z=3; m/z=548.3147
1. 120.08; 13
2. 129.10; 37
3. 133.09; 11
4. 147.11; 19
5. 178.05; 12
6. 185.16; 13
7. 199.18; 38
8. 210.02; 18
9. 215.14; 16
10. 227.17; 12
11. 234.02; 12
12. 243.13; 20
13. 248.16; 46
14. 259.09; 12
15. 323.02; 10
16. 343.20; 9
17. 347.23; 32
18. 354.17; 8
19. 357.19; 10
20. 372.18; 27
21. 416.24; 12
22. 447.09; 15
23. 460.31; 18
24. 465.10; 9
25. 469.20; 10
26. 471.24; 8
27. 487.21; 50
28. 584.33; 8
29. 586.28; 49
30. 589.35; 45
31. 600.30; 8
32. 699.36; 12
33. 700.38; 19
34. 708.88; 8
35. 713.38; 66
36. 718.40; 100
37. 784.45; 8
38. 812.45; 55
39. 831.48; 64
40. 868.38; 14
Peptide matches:
* LIKGDGEVLEEIVTK (99%)
Formula: C73H127N17O25
Calculated monoisotopic mass: 1641.9189 Da
Explained intensity: 72%
Cleavages seen: 10 of 14
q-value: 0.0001
Neutral mass: 1641.922 Da
Order not fixed by the main ion series: K3-G6
Ions assigned:
1. 120.08; 13 [?]
2. 129.10; 37 [y1-H2O]
3. 133.09; 11 [?]
4. 147.11; 19 [y1]
5. 178.05; 12 [?]
6. 185.16; 13 [?]
7. 199.18; 38 [a2]
8. 210.02; 18 [?]
9. 215.14; 16 [internal LE-CO]
10. 227.17; 12 [b2]
11. 234.02; 12 [?]
12. 243.13; 20 [internal LE]
13. 248.16; 46 [y2]
14. 259.09; 12 [internal EE]
15. 323.02; 10 [?]
16. 343.20; 9 [?]
17. 347.23; 32 [y3]
18. 354.17; 8 [internal LEE-H2O]
19. 357.19; 10 [b7^2+]
20. 372.18; 27 [internal LEE]
21. 416.24; 12 [y7^2+]
22. 447.09; 15 [?]
23. 460.31; 18 [y4]
24. 465.10; 9 [?]
25. 469.20; 10 [?]
26. 471.24; 8 [internal EVLE]
27. 487.21; 50 [?]
28. 584.33; 8 [b6]
29. 586.28; 49 [?]
30. 589.35; 45 [y5]
31. 600.30; 8 [?]
32. 699.36; 12 [?]
33. 700.38; 19 [y6-H2O]
34. 708.88; 8 [y13^2+]
35. 713.38; 66 [b7]
36. 718.40; 100 [y6]
37. 784.45; 8 [a8]
38. 812.45; 55 [b8]
39. 831.48; 64 [y7]
40. 868.38; 14 [?]

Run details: Species in the dataset: Homo sapiens and Mus musculus. The proteins were cleaved with trypsin. MS instrument: Q Exactive.